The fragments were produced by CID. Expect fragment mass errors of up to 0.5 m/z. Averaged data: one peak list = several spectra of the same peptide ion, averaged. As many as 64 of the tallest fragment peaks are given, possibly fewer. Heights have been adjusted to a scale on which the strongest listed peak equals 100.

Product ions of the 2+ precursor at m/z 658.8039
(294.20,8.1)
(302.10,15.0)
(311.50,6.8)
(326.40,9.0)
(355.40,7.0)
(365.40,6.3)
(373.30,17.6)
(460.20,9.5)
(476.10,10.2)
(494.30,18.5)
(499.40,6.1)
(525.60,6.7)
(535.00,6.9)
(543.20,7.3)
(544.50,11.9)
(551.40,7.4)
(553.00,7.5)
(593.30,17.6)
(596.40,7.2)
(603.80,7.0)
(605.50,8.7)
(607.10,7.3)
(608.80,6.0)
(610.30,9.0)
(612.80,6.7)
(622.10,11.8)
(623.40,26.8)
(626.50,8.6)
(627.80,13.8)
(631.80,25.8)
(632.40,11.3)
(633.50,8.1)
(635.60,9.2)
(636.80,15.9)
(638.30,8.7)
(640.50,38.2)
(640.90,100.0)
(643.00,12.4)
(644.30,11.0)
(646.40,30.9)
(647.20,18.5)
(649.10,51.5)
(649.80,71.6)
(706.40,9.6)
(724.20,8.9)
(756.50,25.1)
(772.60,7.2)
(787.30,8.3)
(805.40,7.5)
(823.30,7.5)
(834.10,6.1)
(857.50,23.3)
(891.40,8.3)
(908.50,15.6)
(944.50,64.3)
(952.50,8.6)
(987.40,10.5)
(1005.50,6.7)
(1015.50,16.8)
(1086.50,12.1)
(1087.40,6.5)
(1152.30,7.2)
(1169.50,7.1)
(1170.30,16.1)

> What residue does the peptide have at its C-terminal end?
Residue: lysine (K).

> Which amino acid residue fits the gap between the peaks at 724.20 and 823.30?
For a gap of 99.10, the match is valine (V), with residue mass 99.07.

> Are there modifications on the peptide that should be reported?
Modifications to report: none.

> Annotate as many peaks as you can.
y2 = 294.20, y3 = 365.40, y4 = 494.30, y5 = 593.30, y6 = 756.50, y7 = 857.50, y8 = 944.50, y9 = 1015.50, y10 = 1086.50, b3 = 302.10, b5 = 460.20, b7 = 724.20, b8 = 823.30, b9 = 952.50, y9-H2O++ = 499.40, b6-H2O = 543.20, b8-H2O = 805.40, b10-H2O = 1005.50, prec-H2O++ = 649.80, y10 isotope = 1087.40

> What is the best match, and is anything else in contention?
  DDAASTYVEAFK	99%

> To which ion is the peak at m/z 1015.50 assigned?
m/z 1015.50 is identified as y9, representing the last 9 residues (ASTYVEAFK), charge 1+.